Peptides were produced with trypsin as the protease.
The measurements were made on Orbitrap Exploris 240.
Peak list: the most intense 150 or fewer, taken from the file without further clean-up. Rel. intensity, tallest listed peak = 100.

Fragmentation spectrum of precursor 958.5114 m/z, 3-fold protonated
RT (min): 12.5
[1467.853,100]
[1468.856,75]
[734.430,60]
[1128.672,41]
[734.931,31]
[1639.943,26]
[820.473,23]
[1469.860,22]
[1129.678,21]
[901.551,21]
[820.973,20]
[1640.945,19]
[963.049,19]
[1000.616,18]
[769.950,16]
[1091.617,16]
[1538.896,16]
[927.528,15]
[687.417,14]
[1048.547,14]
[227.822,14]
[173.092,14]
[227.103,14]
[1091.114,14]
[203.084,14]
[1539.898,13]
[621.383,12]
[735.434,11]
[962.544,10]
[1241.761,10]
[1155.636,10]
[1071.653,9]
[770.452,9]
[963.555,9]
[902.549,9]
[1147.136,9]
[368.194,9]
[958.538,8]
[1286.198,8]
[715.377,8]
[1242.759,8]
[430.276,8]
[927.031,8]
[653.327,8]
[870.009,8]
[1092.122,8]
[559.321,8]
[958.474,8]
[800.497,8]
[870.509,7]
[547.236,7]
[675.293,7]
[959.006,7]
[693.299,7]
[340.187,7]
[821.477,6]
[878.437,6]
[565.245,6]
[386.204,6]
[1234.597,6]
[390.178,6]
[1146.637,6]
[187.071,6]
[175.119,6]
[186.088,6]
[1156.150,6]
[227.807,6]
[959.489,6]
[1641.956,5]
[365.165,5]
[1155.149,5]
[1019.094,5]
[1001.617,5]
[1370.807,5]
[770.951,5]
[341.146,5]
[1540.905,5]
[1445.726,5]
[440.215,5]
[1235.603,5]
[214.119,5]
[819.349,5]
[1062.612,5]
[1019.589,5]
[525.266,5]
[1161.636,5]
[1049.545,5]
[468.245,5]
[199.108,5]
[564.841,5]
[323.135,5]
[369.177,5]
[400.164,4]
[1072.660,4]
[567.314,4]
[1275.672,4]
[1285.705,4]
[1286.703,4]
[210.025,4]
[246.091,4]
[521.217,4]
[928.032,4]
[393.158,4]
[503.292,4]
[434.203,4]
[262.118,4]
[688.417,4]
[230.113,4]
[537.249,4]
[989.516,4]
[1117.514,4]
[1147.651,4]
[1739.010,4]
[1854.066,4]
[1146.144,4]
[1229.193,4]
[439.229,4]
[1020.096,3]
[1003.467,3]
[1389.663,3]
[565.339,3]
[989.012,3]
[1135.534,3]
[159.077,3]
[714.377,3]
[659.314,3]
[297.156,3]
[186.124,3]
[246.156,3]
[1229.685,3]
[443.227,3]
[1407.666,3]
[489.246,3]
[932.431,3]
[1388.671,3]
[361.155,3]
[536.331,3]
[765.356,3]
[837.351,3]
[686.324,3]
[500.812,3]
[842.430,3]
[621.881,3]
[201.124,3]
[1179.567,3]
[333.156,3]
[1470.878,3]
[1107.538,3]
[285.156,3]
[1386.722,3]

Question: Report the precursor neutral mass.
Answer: From (m/z − 1.00728) × 3 we get 2872.512 Da.

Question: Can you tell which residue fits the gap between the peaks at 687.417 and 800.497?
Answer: The match is leucine or isoleucine (L/I): gap 113.080, residue mass 113.084.

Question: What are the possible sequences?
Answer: TAMGGFQGSLANVTAPELGAVTIKEAIAR
Probability: 0.99

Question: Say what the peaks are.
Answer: 173.09 (b2) | 175.12 (y1) | 186.09 (internal QG) | 186.12 (internal NV-CO) | 199.11 (internal PE-CO) | 201.12 (internal SL) | 203.08 (internal AM) | 214.12 (internal NV) | 227.10 (internal PE) | 246.09 (internal MGG) | 246.16 (y2) | 262.12 (internal GGF) | 285.16 (internal ANV) | 333.16 (internal GFQ) | 340.19 (internal PEL) | 361.16 (b4) | 386.20 (internal QGSL) | 390.18 (internal GGFQ) | 393.16 (internal MGGF) | 400.16 (b5-H2O) | 430.28 (y4) | 468.25 (internal PELGA) | 500.81 (y9^2+) | 536.33 (y10^2+) | 537.25 (a6) | 547.24 (b6-H2O) | 559.32 (y5) | 564.84 (y11^2+) | 565.25 (b6) | 565.34 (y11^2+ isotope) | 567.31 (internal PELGAV) | 621.38 (y12^2+) | 621.88 (y12^2+ isotope) | 675.29 (b7-H2O) | 687.42 (y6) | 688.42 (y6 isotope) | 693.30 (b7) | 734.43 (y14^2+) | 734.93 (y14^2+ isotope) | 735.43 (y14^2+ 2nd isotope) | 769.95 (y15^2+) | 770.45 (y15^2+ isotope) | 770.95 (y15^2+ 2nd isotope) | 800.50 (y7) | 819.35 (b9-H2O) | 820.47 (y16^2+) | 820.97 (y16^2+ isotope) | 821.48 (y16^2+ 2nd isotope) | 837.35 (b9) | 870.01 (y17^2+) | 870.51 (y17^2+ isotope) | 901.55 (y8) | 902.55 (y8 isotope) | 927.03 (y18^2+) | 927.53 (y18^2+ isotope) | 928.03 (y18^2+ 2nd isotope) | 932.43 (b10-H2O) | 962.54 (y19^2+) | 963.05 (y19^2+ isotope) | 963.56 (y19^2+ 2nd isotope) | 1000.62 (y9) | 1001.62 (y9 isotope) | 1003.47 (b11-H2O) | 1019.09 (y20^2+) | 1019.59 (y20^2+ isotope) | 1020.10 (y20^2+ 2nd isotope) | 1062.61 (y21^2+) | 1071.65 (y10) | 1072.66 (y10 isotope) | 1091.11 (y22^2+) | 1091.62 (y22^2+ isotope) | 1092.12 (y22^2+ 2nd isotope) | 1117.51 (b12-H2O) | 1128.67 (y11) | 1129.68 (y11 isotope) | 1135.53 (b12) | 1146.14 (y23-H2O^2+) | 1146.64 (y23-NH3^2+) | 1147.14 (y23-NH3^2+ isotope) | 1155.15 (y23^2+) | 1234.60 (b13) | 1235.60 (b13 isotope) | 1241.76 (y12) | 1242.76 (y12 isotope) | 1285.71 (y26^2+) | 1286.20 (y26^2+ isotope) | 1286.70 (y26^2+ 2nd isotope) | 1370.81 (y13) | 1388.67 (b15-H2O) | 1389.66 (b15-NH3) | 1467.85 (y14) | 1468.86 (y14 isotope) | 1469.86 (y14 2nd isotope) | 1538.90 (y15) | 1539.90 (y15 isotope) | 1540.91 (y15 2nd isotope) | 1639.94 (y16) | 1640.95 (y16 isotope) | 1641.96 (y16 2nd isotope) | 1739.01 (y17)

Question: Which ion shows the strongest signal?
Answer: At m/z 1467.853 the ion is y14, which denotes the last 14 residues (PELGAVTIKEAIAR), charge 1+.

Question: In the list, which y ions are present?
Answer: y1, y2, y4, y5, y6, y7, y8, y9, y10, y11, y12, y13, y14, y15, y16, y17, y18, y19, y20, y21, y22, y23 and y26.

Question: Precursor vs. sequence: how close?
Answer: The calculated m/z is 958.5112, so the error is +0.2 ppm.